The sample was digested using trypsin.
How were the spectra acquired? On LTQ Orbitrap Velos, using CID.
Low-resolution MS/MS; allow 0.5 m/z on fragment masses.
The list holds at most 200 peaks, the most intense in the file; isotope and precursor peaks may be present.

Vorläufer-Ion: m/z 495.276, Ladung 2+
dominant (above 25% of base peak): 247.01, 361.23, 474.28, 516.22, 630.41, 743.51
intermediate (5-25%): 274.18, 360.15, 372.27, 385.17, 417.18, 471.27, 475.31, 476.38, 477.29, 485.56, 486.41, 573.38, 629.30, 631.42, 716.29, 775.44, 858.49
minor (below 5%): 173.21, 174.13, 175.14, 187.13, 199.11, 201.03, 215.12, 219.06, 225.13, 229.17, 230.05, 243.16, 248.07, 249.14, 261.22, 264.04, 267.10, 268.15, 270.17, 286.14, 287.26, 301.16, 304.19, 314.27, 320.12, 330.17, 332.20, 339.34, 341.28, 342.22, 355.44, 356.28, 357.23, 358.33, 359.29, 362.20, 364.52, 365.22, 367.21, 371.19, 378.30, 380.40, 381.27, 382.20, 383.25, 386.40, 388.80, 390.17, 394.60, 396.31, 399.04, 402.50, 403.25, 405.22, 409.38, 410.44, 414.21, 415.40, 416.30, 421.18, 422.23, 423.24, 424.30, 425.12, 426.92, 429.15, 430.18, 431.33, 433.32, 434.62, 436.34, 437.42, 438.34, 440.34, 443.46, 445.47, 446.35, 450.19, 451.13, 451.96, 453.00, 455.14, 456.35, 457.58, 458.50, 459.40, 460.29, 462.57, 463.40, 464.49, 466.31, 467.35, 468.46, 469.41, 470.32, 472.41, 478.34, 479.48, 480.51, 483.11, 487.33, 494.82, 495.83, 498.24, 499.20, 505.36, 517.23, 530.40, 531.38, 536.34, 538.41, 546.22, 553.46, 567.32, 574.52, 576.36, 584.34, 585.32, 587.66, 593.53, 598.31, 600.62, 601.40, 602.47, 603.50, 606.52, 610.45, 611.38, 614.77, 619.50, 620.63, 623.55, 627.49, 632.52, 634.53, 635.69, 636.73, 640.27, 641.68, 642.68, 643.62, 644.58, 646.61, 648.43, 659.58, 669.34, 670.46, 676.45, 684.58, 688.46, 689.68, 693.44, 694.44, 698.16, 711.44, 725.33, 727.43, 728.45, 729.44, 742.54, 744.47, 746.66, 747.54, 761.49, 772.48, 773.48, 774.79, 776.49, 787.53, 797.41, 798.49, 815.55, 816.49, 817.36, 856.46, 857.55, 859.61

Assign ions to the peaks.
175.14	y1
274.18	y2
361.23	y3
474.28	y4
573.38	y5
630.41	y6
743.51	y7
372.27	y7^2
858.49	y8
247.01	b2
360.15	b3
417.18	b4
516.22	b5
629.30	b6
716.29	b7
611.38	b6-H2O
219.06	a2
332.20	a3
486.41	precursor-H2O^2
362.20	y3 isotope
475.31	y4 isotope
517.23	b5 isotope
574.52	y5 isotope
631.42	y6 isotope
744.47	y7 isotope
859.61	y8 isotope

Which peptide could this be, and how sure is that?
MDIGVISVR, probability 0.99

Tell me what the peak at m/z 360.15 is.
At m/z 360.15 the ion is b3, which denotes the first 3 residues (MDI), charge 1+.

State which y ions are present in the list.
y1, y2, y3, y4, y5, y6, y7 and y8.